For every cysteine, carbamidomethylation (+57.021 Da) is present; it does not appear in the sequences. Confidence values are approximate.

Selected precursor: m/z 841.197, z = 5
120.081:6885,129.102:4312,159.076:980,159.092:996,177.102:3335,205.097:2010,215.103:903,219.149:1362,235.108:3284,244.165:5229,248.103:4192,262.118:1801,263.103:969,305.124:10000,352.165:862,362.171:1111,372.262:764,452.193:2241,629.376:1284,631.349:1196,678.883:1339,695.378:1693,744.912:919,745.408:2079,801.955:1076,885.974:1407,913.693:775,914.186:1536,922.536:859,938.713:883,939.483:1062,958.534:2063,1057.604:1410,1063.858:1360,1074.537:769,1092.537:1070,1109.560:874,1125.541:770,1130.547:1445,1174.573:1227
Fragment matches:
m/z 244.165: y_2 +PK
m/z 372.262: y_3 +K
m/z 629.376: y_5 +WA
m/z 958.534: y_8 +TLD
m/z 1057.604: y_9 +V
m/z 678.883: y_12^2 +GNK
m/z 885.974: y_16^2
m/z 1092.537: y_30^3
m/z 1130.547: y_31^3 +N
m/z 248.103: b_2 +[Carbamyl]-GF
m/z 305.124: b_3 +G
m/z 452.193: b_4 +F
m/z 129.102: y_1-H2O
m/z 177.102: int(FG-CO)
m/z 205.097: int(FG)
m/z 215.103: int(VD)
m/z 235.108: int(DF-CO)
m/z 262.118: int(FN)
m/z 263.103: int(DF)
m/z 352.165: int(FGF)
m/z 362.171: int(FVD)
m/z 120.081: Imm-F
m/z 159.092: Imm-W
Rank 1: [Carbamyl]-GFGFVDFNSEEDAKAAKEAMEDGEIDGNKVTLDWAKPK
Match probability: 90%
Chemical formula: C184H277N47O64S
Calculated monoisotopic mass: 4200.9586 Da
Taxon: Homo sapiens
Order taken from the database: G1-F2, V5-F7, S9-D22, G23-D26, G27-K29, T31-D33, W34-A35, P37-K38

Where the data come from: Organism: Homo sapiens. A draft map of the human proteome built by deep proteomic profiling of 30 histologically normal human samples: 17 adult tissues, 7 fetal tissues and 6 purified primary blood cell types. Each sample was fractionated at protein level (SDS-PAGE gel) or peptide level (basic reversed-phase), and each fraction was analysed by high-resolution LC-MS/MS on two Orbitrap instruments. Sample conditions: clinical group: histologically normal; time: fetal; material: ovary; extract: basic reversed-phase peptide fractionation; method: basic reversed-phase fractionation, LTQ Orbitrap Elite; fraction: 21. The protease used was trypsin. Method used for fragmentation: HCD.